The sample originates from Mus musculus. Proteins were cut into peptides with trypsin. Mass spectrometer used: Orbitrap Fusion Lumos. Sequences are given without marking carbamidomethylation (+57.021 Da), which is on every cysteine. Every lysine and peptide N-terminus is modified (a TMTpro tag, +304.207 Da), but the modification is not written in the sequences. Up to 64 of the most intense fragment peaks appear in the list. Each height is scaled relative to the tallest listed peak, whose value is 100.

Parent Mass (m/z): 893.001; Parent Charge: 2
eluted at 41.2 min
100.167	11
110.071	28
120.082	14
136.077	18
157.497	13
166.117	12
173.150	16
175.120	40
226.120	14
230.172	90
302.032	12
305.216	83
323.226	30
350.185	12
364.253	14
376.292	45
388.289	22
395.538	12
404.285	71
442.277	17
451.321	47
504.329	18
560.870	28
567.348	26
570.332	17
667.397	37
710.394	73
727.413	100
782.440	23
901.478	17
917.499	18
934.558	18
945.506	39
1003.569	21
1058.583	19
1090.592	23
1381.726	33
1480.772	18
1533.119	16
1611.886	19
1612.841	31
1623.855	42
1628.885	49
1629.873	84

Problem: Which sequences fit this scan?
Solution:
  VYQSYLPPGTSLR, 0.99

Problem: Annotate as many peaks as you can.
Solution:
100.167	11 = unknown
110.071	28 = unknown
120.082	14 = unknown
136.077	18 = Imm-Y
157.497	13 = unknown
166.117	12 = unknown
173.150	16 = unknown
175.120	40 = y(1)
226.120	14 = unknown
230.172	90 = unknown
302.032	12 = unknown
305.216	83 = intact tag
323.226	30 = unknown
350.185	12 = unknown
364.253	14 = unknown
376.292	45 = a(1)
388.289	22 = unknown
395.538	12 = unknown
404.285	71 = b(1)
442.277	17 = unknown
451.321	47 = unknown
504.329	18 = unknown
560.870	28 = unknown
567.348	26 = b(2)
570.332	17 = unknown
667.397	37 = unknown
710.394	73 = y(7)-NH3
727.413	100 = y(7)
782.440	23 = b(4)
901.478	17 = unknown
917.499	18 = unknown
934.558	18 = unknown
945.506	39 = b(5)
1003.569	21 = y(9)
1058.583	19 = b(6)
1090.592	23 = y(10)
1381.726	33 = y(12)
1480.772	18 = b(11)-NH3
1533.119	16 = unknown
1611.886	19 = unknown
1612.841	31 = unknown
1623.855	42 = unknown
1628.885	49 = unknown
1629.873	84 = unknown

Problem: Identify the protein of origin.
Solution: Mitochondrial antiviral-signaling protein (Mavs, Q8VCF0), residues 91 to 103.

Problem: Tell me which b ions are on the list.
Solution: b1, b2, b4, b5 and b6.

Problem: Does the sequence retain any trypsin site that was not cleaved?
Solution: Missed cleavages: none.

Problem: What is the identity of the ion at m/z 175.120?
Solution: Assignment for m/z 175.120: y(1), i.e. the last residue (R), charge 1+.